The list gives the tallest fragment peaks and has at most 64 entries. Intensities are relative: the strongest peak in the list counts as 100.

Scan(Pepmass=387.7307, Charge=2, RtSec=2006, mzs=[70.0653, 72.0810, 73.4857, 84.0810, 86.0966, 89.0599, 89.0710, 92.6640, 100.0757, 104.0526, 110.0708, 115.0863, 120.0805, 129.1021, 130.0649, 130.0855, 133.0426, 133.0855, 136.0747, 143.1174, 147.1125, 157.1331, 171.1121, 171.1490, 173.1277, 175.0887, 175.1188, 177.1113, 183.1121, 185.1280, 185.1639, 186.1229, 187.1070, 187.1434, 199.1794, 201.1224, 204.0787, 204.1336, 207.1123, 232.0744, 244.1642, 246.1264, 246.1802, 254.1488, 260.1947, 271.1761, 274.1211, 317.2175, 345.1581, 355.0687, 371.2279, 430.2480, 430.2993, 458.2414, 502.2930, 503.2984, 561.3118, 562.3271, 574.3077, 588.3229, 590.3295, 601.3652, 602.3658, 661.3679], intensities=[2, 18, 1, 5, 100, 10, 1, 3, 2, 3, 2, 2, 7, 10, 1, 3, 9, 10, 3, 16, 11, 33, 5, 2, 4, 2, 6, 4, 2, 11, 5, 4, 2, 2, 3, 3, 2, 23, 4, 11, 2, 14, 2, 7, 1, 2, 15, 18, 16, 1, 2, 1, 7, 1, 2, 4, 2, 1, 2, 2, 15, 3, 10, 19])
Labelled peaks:
| m/z | ion |
|---|---|
| 84.08 | immonium K-NH3 |
| 86.10 | immonium L/I |
| 129.10 | y1-H2O |
| 130.09 | y1-NH3 |
| 133.04 | immonium C(cam) |
| 143.12 | internal-LG-CO |
| 147.11 | y1 |
| 157.13 | a2 |
| 171.11 | internal-LG |
| 185.13 | b2 |
| 186.12 | y2-H2O |
| 187.11 | y2-NH3 |
| 204.08 | internal-AC[Carbamidomethyl]-CO |
| 204.13 | y2 |
| 232.07 | internal-AC[Carbamidomethyl] |
| 246.13 | internal-C[Carbamidomethyl]L-CO |
| 274.12 | internal-C[Carbamidomethyl]L |
| 317.22 | y3 |
| 345.16 | b3 |
| 430.25 | a4 |
| 430.30 | y4 |
| 458.24 | b4 |
| 590.33 | y5 |
| 661.37 | y6 |
Top candidate: LAC[Carbamidomethyl]LLGK
Probability: 99%
Modifications: carbamidomethylation on C3 | Elemental formula: C34H63N9O9S | Theoretical neutral mass: 773.4469 Da | Precursor mass error: -0.1 ppm | Bond coverage: 6 of 6 | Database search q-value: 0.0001 | Organism: Homo sapiens | Precursor neutral mass: 773.447 Da | Termini: one end was not made by the enzyme | Residues whose order the peaks leave open: none

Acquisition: The analysed material came from Homo sapiens. Sample conditions: material: saliva. The protease used was trypsin. Fragmentation was carried out by HCD, with Q Exactive as the instrument.